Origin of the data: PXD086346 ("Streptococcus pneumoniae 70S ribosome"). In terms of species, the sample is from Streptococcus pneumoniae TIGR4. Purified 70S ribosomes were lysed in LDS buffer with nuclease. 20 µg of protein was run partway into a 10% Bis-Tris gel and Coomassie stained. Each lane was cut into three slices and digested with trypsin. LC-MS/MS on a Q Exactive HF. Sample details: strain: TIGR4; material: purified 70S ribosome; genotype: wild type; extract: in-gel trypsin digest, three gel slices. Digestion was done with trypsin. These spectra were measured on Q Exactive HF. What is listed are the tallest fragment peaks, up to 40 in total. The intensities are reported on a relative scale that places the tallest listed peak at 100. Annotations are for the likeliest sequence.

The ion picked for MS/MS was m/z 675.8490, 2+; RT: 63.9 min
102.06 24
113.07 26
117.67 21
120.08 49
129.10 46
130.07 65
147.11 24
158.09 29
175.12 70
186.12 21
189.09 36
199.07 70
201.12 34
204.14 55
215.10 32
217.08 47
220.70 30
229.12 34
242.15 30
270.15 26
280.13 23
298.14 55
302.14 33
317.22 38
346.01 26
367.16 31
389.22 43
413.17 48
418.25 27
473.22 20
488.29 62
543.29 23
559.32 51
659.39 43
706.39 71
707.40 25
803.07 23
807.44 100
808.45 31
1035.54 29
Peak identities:
| m/z | ion |
|---|---|
| 807.44 | y8 |
| 706.39 | y7 |
| 199.07 | b2-H2O |
| 488.29 | y5 |
| 204.14 | y2 |
| 298.14 | b3-H2O |
| 559.32 | y6 |
| 120.08 | Imm-F |
| 413.17 | b4-H2O |
| 217.08 | b2 |
| 129.10 | y1-H2O |
| 317.22 | y3 |
| 189.09 | a2 |
| 302.14 | int SVD |
| 215.10 | int VD |
| 1035.54 | y10 |
| 147.11 | y1 |
| 102.06 | a1 |
| 186.12 | y2-H2O |
Top hit: ESVDLTFAGNIGK
P(correct): 99%
Modified residues: none; Formula: C59H95N15O21; Precursor error: +0.6 ppm; Explained intensity: 57%; Cleavages seen: 9 of 12; Source protein: Capsular polysaccharide biosynthesis protein Cps4F (cps4F, A0A0H2UNL7); Residues: 219-231; Precursor neutral mass: 1349.683 Da; Order taken from the database: E1-S2, D4-L5, G9-N10